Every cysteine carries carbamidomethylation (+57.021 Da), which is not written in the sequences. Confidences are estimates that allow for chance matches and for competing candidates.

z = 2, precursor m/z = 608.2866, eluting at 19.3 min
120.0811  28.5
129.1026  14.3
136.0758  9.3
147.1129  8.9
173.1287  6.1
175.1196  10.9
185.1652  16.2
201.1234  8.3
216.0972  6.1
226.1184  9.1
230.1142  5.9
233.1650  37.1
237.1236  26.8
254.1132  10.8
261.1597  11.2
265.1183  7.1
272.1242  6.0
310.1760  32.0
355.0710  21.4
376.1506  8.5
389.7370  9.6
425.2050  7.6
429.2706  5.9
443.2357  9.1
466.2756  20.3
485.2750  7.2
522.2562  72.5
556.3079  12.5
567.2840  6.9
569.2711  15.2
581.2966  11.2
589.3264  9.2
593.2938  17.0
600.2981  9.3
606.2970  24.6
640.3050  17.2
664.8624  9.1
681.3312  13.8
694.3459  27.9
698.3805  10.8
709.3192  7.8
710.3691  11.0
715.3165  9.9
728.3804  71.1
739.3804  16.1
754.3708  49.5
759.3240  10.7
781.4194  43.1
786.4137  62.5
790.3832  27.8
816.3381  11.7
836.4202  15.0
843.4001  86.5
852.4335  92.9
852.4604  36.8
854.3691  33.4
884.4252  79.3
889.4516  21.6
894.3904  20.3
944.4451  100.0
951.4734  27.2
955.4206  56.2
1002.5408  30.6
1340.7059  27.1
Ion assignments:
  120.08 immonium F
  129.10 y1-18
  136.08 immonium Y
  147.11 y1
  233.17 a2
  261.16 b2
  310.18 y2
  376.15 internal-PDY
  425.21 y3
  522.26 y4
  593.29 y5
  694.35 y6
  854.37 y7
  955.42 y8
Peptide matches:
  FLTCTAPDYK: 99%
Modified residues: only the fixed ones
Chemical formula: C55H82N12O17S
Calculated mass: 1214.5642 Da
Mass error: -4.5 ppm
Share of listed intensity explained: 24%
Backbone bonds with an ion: 8 of 9
From protein: Importin N-terminal domain-containing protein (CHLRE_13g562450v5, A0A2K3CZ13)
Species: Chlamydomonas reinhardtii
Neutral mass: 1214.559 Da
Stretches of unproven order: F1-L2

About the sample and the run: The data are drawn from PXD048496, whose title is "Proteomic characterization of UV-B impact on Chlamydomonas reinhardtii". The material is from Chlamydomonas reinhardtii. The sample: material: cells, membrane-enriched pellet; treatment: UV-B; time: 16 h; medium: High Salt Medium. The enzyme used for digestion was trypsin. Measured on Q Exactive HF.